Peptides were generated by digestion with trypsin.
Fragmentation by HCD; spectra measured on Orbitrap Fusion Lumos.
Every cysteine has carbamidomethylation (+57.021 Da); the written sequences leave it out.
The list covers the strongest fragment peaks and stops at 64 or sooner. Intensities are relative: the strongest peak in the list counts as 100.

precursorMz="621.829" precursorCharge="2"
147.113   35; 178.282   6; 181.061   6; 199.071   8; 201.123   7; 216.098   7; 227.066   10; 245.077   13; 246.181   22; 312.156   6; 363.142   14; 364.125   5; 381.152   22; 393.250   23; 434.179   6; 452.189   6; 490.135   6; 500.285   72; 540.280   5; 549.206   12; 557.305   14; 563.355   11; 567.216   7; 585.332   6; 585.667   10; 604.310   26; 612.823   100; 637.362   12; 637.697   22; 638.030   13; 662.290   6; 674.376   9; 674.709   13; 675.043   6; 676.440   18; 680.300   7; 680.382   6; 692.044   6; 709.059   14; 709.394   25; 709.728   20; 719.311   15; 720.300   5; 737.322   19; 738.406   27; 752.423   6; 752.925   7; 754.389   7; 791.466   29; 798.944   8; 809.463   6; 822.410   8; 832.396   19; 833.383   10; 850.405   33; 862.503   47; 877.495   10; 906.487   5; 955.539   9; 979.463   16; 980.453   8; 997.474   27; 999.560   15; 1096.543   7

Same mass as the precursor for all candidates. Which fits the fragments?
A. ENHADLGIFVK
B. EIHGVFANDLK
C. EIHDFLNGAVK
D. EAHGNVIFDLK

(A)
For the b and y ions, the match counts are 18 for A, 4 for B, 5 for C and 3 for D.

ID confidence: secure, 99%
Fragment assignments: 147.113 [y1] | 216.098 [a2] | 227.066 [b2-NH3] | 246.181 [y2] | 363.142 [b3-H2O] | 364.125 [b3-NH3] | 381.152 [b3] | 393.250 [y3] | 434.179 [b4-H2O] | 452.189 [b4] | 500.285 [y9 2+] | 549.206 [b5-H2O] | 557.305 [y10 2+] | 563.355 [y5] | 567.216 [b5] | 612.823 [prec-H2O 2+] | 662.290 [b6-H2O] | 676.440 [y6] | 680.300 [b6] | 719.311 [b7-H2O] | 720.300 [b7-NH3] | 737.322 [b7] | 791.466 [y7] | 822.410 [a8] | 832.396 [b8-H2O] | 833.383 [b8-NH3] | 850.405 [b8] | 862.503 [y8] | 979.463 [b9-H2O] | 980.453 [b9-NH3] | 997.474 [b9] | 999.560 [y9] | 1096.543 [b10]